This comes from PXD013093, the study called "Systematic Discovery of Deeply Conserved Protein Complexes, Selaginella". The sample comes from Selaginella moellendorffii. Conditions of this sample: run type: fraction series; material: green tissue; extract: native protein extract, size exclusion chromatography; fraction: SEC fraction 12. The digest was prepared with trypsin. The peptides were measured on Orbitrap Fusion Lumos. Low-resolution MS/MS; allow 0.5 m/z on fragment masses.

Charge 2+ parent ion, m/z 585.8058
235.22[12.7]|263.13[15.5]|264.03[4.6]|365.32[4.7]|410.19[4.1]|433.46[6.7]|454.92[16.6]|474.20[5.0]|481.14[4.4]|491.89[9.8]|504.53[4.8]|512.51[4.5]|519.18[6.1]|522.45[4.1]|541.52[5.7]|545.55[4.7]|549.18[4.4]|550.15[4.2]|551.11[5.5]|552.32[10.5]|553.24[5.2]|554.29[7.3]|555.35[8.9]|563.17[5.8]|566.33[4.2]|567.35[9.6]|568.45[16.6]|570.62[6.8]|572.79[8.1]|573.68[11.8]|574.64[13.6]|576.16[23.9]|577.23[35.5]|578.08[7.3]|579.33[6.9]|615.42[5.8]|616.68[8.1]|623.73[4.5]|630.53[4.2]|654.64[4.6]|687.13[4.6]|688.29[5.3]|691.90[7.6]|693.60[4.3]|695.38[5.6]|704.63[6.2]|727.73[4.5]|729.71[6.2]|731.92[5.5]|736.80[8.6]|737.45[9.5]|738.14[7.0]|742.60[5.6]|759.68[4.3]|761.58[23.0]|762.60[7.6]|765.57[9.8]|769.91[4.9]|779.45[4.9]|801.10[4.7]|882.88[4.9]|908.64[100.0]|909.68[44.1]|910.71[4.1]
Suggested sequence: YVFGIDDTLK
Confidence: very high
Mods: none; Molecular formula: C55H83N11O17; Theoretical neutral mass: 1169.5968 Da; Matched intensity: 43%; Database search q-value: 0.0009; Residues the ladder does not order: Y1-V2, I5-D6, D7-K10
Ions assigned:
235.22[12.7] (a2)|263.13[15.5] (b2)|264.03[4.6] (?)|365.32[4.7] (?)|410.19[4.1] (b3)|433.46[6.7] (?)|454.92[16.6] (y8++)|474.20[5.0] (?)|481.14[4.4] (?)|491.89[9.8] (?)|504.53[4.8] (?)|512.51[4.5] (?)|519.18[6.1] (?)|522.45[4.1] (?)|541.52[5.7] (?)|545.55[4.7] (?)|549.18[4.4] (?)|550.15[4.2] (?)|551.11[5.5] (?)|552.32[10.5] (?)|553.24[5.2] (?)|554.29[7.3] (?)|555.35[8.9] (?)|563.17[5.8] (?)|566.33[4.2] (?)|567.35[9.6] (?)|568.45[16.6] (?)|570.62[6.8] (?)|572.79[8.1] (?)|573.68[11.8] (?)|574.64[13.6] (?)|576.16[23.9] (?)|577.23[35.5] (precursor-H2O++)|578.08[7.3] (?)|579.33[6.9] (?)|615.42[5.8] (?)|616.68[8.1] (?)|623.73[4.5] (?)|630.53[4.2] (?)|654.64[4.6] (?)|687.13[4.6] (?)|688.29[5.3] (?)|691.90[7.6] (?)|693.60[4.3] (?)|695.38[5.6] (b6)|704.63[6.2] (y6)|727.73[4.5] (?)|729.71[6.2] (?)|731.92[5.5] (?)|736.80[8.6] (?)|737.45[9.5] (?)|738.14[7.0] (?)|742.60[5.6] (?)|759.68[4.3] (?)|761.58[23.0] (y7)|762.60[7.6] (y7 iso1)|765.57[9.8] (?)|769.91[4.9] (?)|779.45[4.9] (?)|801.10[4.7] (?)|882.88[4.9] (?)|908.64[100.0] (y8)|909.68[44.1] (y8 iso1)|910.71[4.1] (?)